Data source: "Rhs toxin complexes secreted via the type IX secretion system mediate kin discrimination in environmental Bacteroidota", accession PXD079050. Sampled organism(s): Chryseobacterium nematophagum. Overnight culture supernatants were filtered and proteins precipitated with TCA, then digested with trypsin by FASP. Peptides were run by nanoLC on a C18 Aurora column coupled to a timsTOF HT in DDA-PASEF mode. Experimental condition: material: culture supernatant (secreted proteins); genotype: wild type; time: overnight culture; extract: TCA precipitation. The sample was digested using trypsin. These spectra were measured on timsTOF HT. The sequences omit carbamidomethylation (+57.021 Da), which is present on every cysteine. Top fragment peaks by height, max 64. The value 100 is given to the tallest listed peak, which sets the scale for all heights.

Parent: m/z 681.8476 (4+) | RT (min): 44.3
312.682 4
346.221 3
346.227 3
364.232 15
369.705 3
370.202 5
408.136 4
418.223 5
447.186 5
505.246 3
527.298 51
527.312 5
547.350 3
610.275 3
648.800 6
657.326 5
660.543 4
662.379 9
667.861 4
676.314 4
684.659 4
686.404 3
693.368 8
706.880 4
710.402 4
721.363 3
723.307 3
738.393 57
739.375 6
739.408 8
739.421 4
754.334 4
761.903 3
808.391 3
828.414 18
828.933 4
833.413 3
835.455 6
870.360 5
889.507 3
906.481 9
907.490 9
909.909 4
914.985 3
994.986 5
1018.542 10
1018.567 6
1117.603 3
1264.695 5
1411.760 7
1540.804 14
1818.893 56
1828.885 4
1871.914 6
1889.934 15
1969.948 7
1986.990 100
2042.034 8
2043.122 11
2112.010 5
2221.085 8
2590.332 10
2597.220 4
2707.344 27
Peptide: HIIYPNPAYDEFFVENIDKSKGK [high]
Modified residues: none | Monoisotopic mass: 2723.3595 Da | Error: +0.7 ppm | Matched intensity: 70% | Precursor neutral mass: 2723.361 Da | Residues whose order the peaks leave open: H1-I3, N16-I17, K19-K23
Marked peaks:
312.682  b5^2+
346.221  b3-H2O
364.232  b3
369.705  b6^2+
418.223  b7^2+
447.186  int PAYD
527.298  b4
547.350  y5
648.800  b11-NH3^2+
662.379  y6
710.402  a6
721.363  b6-NH3
738.393  b6
761.903  y13-H2O^2+
828.414  y14^2+
835.455  b7
889.507  y8
906.481  b8
907.490  b8 M+1
909.909  b15-NH3^2+
1018.542  y9
1117.603  y10
1264.695  y11
1411.760  y12
1540.804  y13
1818.893  y15
1871.914  y16-H2O
1889.934  y16
1969.948  y17-NH3
1986.990  y17